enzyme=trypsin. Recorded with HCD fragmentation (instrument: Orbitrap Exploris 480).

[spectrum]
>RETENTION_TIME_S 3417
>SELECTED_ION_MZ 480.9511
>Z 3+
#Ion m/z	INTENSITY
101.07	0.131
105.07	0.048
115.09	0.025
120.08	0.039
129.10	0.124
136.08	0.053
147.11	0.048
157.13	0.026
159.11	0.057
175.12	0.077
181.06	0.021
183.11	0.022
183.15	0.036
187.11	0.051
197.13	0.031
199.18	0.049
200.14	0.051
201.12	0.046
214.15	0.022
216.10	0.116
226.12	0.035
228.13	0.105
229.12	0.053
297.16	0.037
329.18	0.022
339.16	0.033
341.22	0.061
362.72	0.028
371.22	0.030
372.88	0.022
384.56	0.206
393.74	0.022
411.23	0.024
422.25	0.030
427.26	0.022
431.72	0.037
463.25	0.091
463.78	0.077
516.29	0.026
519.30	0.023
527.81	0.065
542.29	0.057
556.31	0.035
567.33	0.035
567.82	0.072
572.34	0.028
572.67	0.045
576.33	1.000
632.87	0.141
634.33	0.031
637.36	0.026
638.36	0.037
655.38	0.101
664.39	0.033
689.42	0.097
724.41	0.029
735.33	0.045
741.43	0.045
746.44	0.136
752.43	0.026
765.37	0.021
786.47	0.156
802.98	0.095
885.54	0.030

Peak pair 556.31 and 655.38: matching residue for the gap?
Observed 99.07, residue mass 99.07, matched to valine (V).

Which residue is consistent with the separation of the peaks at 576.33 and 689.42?
Here the gap is 113.09, a match for leucine or isoleucine (L/I) with its residue mass of 113.08.

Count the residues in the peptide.
Residue count: 14.

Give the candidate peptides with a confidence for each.
LDAQKVPILGTSAK, secure, 99%

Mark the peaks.
576.33: y6
786.47: y8
101.07: imm(Q)
129.10: y1-H2O
655.38: b6
689.42: y7
463.25: y5
229.12: b2
200.14: y2-H2O
147.11: y1
201.12: a2
638.36: b6-NH3
556.31: b5
664.39: y13++
197.13: internal VP
885.54: y9
637.36: b6-H2O
752.43: b7
427.26: internal AQKV
393.74: y8++

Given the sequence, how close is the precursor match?
Referenced to the computed m/z of 480.9522, the error is -2.3 ppm.

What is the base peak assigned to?
The ion observed at m/z 576.33 is y6. It represents the last 6 residues (LGTSAK), charge 1+.

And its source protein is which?
Carbamoyl-phosphate synthase (Glutamine-hydrolyzing) large subunit (carB, A0AB37MED8, Bacteroides intestinalis), residues 657 to 670 (not unique: other genes encoding it, 2).